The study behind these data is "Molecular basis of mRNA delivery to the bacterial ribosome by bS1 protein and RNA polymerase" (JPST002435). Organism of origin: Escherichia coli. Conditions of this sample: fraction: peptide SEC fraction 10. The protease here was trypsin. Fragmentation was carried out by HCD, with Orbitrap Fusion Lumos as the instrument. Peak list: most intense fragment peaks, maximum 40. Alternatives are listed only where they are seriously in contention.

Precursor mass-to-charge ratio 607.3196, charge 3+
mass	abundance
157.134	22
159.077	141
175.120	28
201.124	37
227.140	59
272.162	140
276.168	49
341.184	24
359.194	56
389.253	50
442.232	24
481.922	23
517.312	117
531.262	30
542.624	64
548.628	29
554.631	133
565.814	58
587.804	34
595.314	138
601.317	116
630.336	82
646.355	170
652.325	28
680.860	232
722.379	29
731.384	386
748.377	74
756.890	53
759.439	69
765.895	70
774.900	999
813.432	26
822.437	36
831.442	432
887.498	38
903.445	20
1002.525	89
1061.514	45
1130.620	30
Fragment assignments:
- 774.90: y13²⁺
- 831.44: y14²⁺
- 731.38: y12²⁺
- 680.86: y11²⁺
- 646.36: y5
- 159.08: b2
- 272.16: b3
- 554.63: y14³⁺
- 517.31: y4
- 601.32: precursor-H2O³⁺
- 1002.53: y8
- 630.34: y10²⁺
- 765.90: y13-H2O²⁺
- 759.44: y6
- 565.81: y9²⁺
- 359.19: b4
- 389.25: y3
- 276.17: y2
- 1061.51: b10
- 887.50: y7
- 201.12: internal-LS
- 822.44: y14-H2O²⁺
- 587.80: b11²⁺
- 1130.62: y9
- 531.26: b10²⁺
- 722.38: y12-H2O²⁺
- 652.33: b12²⁺
- 175.12: y1
- 341.18: b4-H2O
- 442.23: b5-H2O
Putative peptide: SALSTTEKDQLEQITR
Confidence: 99%
Chemical formula: C75H130N22O30
Theoretical neutral mass: 1818.9323 Da
Precursor mass error: +2.6 ppm
Share of listed intensity explained: 88%
Bonds covered: 14 of 15
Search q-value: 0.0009
From protein: Transcriptional repressor MprA (mprA, P0ACS1)
Protein positions: 141-156
Organism: Escherichia coli
Measured neutral mass: 1818.937 Da
Specificity: one end was not made by the enzyme